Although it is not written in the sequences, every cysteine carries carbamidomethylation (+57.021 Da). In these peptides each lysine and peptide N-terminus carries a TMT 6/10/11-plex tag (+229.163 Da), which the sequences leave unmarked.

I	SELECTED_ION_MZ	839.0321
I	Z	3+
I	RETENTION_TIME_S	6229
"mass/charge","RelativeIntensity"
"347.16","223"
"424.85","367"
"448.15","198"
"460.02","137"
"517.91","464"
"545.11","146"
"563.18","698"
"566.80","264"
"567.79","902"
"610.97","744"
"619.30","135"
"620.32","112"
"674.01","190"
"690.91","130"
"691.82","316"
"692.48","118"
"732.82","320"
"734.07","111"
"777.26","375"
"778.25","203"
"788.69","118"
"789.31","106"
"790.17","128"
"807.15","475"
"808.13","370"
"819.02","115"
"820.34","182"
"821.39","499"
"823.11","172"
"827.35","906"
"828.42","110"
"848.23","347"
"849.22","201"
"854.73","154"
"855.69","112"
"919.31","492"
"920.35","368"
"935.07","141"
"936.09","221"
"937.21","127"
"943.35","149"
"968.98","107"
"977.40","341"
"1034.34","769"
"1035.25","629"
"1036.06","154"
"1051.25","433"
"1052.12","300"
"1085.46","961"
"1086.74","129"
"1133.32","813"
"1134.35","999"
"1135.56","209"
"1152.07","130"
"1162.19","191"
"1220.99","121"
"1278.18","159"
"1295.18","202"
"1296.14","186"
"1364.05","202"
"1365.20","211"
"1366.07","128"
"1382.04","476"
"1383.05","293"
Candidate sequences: {"FLESAAADVSDEDEDEDTDGR": "99%"}
Formula: C99[13C]4H156N25[15N]O47
Mass error: +1.0 ppm
Bonds covered: 12 of 20
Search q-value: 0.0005
From protein: Striatin (Strn, O55106)
Position in protein: 236-256
Protein's organism: Mus musculus
Neutral mass: 2514.074 Da
Annotated peaks: 1085.46 b18 2+ | 1133.32 b9 or b19-H2O 2+ | 1034.34 b8 or b17 2+ | 610.97 b10 2+ | 563.18 y5 | 919.31 b7 | 807.15 y7 | 1051.25 y9 | 777.26 b5 | 920.35 b7 iso1 | 848.23 b6 | 977.40 b16 2+ | 732.82 b12 2+ | 691.82 y12 2+ | 1052.12 y9 iso1 | 347.16 y3 | 936.09 y8 | 778.25 b5 iso1 | 1295.18 y11 | 849.22 b6 iso1 | 448.15 y4 | 674.01 y6-H2O | 1296.14 y11 iso1 | 820.34 a6 | 854.73 b14 2+ | 545.11 y5-H2O | 619.30 b3 | 937.21 y8 iso1

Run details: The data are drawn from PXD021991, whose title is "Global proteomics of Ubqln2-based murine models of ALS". The study covers Homo sapiens and Mus musculus. Sample details: material: hippocampus; tmt channels: Ubqln2 knockout and wild type littermates mixed; method: TMT10-plex SPS-MS3, Orbitrap Fusion; fraction: 6. Protease for the digest: trypsin. Precursor fragmentation: CID. Fragment tolerance: 0.5 m/z.